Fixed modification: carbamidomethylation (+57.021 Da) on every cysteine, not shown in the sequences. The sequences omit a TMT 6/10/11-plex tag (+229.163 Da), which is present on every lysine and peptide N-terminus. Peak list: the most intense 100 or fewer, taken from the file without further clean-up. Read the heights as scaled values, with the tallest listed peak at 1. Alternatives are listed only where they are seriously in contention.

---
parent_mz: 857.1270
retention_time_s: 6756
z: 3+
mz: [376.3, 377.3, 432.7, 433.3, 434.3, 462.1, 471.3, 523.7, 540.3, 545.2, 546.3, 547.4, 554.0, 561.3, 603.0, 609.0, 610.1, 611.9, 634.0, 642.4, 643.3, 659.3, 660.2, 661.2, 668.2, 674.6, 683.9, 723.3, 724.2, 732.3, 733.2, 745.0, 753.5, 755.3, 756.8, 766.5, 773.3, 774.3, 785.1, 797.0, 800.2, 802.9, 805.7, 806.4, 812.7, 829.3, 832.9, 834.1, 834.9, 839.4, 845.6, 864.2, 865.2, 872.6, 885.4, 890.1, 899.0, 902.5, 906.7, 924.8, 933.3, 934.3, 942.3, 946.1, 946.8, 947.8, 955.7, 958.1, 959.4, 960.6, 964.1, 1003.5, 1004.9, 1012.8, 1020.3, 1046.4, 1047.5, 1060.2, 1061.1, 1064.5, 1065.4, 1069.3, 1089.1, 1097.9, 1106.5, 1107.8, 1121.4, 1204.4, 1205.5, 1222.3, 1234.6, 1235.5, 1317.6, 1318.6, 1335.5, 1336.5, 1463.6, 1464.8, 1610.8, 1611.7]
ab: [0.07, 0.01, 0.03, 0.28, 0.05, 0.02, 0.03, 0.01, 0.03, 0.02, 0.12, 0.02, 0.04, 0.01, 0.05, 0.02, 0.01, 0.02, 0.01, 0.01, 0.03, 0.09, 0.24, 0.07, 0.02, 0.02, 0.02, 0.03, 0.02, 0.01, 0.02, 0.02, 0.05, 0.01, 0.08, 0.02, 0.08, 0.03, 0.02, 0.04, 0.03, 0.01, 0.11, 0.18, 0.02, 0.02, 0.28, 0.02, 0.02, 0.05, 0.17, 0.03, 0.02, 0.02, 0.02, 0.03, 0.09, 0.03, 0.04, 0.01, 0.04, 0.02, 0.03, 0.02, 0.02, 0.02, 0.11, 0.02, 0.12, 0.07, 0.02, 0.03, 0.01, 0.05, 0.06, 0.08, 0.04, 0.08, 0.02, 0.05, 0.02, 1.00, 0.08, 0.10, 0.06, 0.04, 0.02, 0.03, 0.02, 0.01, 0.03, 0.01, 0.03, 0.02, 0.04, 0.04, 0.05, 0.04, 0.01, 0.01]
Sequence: QLS(ph)PESLGTLQFGELNLGK
Confidence in the match: almost certain
Competing matches: none in contention
Modified residues: phosphorylation on S3; Formula: C106[13C]8H188N25[15N]2O37P; Calculated monoisotopic mass: 2568.3606 Da; Explained intensity: 59%; Cleavages seen: 11 of 18; Protein: Microtubule-associated protein 1A (MAP1A, P78559); Species: Homo sapiens; Neutral mass: 2568.359 Da
Annotation: 376.3 -> y1; 377.3 -> y1 isotope; 433.3 -> y2; 434.3 -> y2 isotope; 540.3 -> b3-H3PO4; 546.3 -> y3; 547.4 -> y3 isotope; 643.3 -> y4-NH3; 659.3 -> b10-H2O^2+; 660.2 -> y4; 661.2 -> y4 isotope; 723.3 -> b11-H2O^2+; 753.5 -> y12^2+; 756.8 -> b12-H3PO4^2+; 773.3 -> y5; 774.3 -> y5 isotope; 805.7 -> b12^2+; 864.2 -> b5; 865.2 -> b5 isotope; 899.0 -> b14^2+; 902.5 -> y6; 933.3 -> b6-H2O; 934.3 -> b6-H2O isotope; 955.7 -> b15^2+; 959.4 -> y7; 1046.4 -> b7-H2O; 1047.5 -> b7-H2O isotope; 1064.5 -> b7; 1065.4 -> b7 isotope; 1069.3 -> b17^2+; 1204.4 -> b9-H2O; 1205.5 -> b9-H2O isotope; 1234.6 -> y9; 1235.5 -> y9 isotope; 1335.5 -> b10; 1336.5 -> b10 isotope; 1463.6 -> b11; 1464.8 -> b11 isotope

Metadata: Source species: Homo sapiens. Sample conditions: strain: HEK293T; material: cells; extract: phosphopeptide enrichment (Fe-NTA); fraction: 1. Proteolysis: trypsin. Spectra were recorded on Orbitrap Fusion Lumos using CID fragmentation. Fragment m/z values are accurate only to about 0.5.